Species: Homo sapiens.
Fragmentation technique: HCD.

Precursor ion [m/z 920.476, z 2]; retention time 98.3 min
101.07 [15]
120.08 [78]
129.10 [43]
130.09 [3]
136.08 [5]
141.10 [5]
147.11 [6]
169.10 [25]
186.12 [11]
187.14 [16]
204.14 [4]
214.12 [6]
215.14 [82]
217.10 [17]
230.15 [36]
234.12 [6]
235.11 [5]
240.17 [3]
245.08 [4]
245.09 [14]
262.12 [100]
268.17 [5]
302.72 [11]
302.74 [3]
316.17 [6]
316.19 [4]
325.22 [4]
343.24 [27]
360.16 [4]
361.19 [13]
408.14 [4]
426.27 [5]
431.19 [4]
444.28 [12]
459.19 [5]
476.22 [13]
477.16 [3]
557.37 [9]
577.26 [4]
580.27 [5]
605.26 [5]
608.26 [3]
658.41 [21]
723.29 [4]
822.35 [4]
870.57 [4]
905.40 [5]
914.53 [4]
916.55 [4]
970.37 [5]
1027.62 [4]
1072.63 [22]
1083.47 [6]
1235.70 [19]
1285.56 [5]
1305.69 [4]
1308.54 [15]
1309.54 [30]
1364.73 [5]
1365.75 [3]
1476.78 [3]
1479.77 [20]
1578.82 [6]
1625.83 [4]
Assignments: 215.14 y2 | 343.24 y3 | 444.28 y4 | 557.37 y5 | 658.41 y6 | 870.57 y8 | 1072.63 y10 | 1235.70 y11 | 1364.73 y12 | 1479.77 y13 | 1578.82 y14 | 262.12 b2 | 361.19 b3 | 476.22 b4 | 605.26 b5 | 970.37 b8 | 1083.47 b9 | 1625.83 b14 | 325.22 y3-H2O | 426.27 y4-H2O | 245.09 b2-NH3 | 459.19 b4-NH3 | 234.12 a2 | 577.26 a5 | 186.12 internal NV-CO | 214.12 internal NV | 230.15 internal TK | 245.08 internal DE | 316.19 internal TLT | 408.14 internal DEY | 120.08 immonium F | 136.08 immonium Y
Likeliest peptide: FNVDEYSDLVTLTKPV (prob. 0.99)
Modifications: none
Matched intensity: 67%
Bonds covered: 12 of 15